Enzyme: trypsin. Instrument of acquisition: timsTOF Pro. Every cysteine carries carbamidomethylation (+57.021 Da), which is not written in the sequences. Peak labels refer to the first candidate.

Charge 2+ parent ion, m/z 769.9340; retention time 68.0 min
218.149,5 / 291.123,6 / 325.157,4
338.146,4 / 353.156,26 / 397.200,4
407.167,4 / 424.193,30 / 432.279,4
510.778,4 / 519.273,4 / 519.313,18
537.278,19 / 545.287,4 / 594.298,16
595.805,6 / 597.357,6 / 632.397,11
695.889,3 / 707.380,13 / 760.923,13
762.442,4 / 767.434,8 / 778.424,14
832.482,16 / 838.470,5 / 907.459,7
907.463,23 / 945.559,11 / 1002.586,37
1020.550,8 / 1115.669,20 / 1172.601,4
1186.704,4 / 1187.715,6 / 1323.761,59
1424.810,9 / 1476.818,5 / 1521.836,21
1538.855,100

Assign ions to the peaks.
mz,ion
218.149,y(2)
432.279,y(4)
519.313,y(5)
632.397,y(6)
832.482,y(8)
945.559,y(9)
1002.586,y(10)
1115.669,y(11)
1186.704,y(12)
1323.761,y(13)
1424.810,y(14)
353.156,b(3)
424.193,b(4)
537.278,b(5)
594.298,b(6)
707.380,b(7)
778.424,b(8)
907.463,b(9)
1020.550,b(10)
510.778,b(10)++
407.167,b(4)-NH3
545.287,b(11)-H2O++
760.923,precursor-H2O++
1538.855,precursor

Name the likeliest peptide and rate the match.
NTHALGLAEISTLAK 99%

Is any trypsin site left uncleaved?
No missed cleavages.

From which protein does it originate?
Dihydrolipoyllysine-residue acetyltransferase component of pyruvate dehydrogenase complex, mitochondrial (lat1, O59816), residues 363 to 377.

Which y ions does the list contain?
y2, y4, y5, y6, y8, y9, y10, y11, y12, y13 and y14.

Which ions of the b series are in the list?
b3, b4, b5, b6, b7, b8, b9 and b10.